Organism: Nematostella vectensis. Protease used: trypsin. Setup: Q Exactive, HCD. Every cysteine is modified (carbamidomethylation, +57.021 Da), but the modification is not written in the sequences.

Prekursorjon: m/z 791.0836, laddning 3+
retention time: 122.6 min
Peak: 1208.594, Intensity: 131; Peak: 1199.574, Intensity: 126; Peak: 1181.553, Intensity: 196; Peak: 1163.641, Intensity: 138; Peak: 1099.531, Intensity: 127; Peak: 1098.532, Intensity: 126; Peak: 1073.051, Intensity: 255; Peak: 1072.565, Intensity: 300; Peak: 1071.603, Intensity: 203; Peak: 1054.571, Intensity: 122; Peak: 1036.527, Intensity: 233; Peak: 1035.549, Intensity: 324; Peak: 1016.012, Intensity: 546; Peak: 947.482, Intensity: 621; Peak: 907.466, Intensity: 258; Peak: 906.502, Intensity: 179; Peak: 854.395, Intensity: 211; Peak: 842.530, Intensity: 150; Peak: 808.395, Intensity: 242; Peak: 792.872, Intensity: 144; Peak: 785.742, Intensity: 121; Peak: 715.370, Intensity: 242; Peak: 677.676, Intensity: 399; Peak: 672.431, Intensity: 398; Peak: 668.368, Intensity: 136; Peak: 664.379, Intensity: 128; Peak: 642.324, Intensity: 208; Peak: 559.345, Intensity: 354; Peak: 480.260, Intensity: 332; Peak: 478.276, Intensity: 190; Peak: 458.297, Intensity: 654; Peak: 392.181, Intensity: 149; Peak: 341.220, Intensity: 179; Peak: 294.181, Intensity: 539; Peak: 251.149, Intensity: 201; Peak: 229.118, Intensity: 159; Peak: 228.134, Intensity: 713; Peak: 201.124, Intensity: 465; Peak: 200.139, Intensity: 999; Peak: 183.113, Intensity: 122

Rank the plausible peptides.
NIIHGSDAVETAKEEIALWFK
Reliability: 99%

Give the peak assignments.
200.139 a2 | 201.124 internal VE-CO | 228.134 b2 | 229.118 internal VE | 251.149 internal IH | 294.181 y2 | 341.220 b3 | 478.276 b4 | 480.260 y3 | 664.379 y5 | 668.368 y11²⁺ | 677.676 y18³⁺ | 715.370 y19³⁺ | 808.395 b8 | 906.502 y7 | 907.466 b9 | 947.482 y17²⁺ | 1016.012 y18²⁺ | 1035.549 y8 | 1163.641 y9 | 1208.594 b12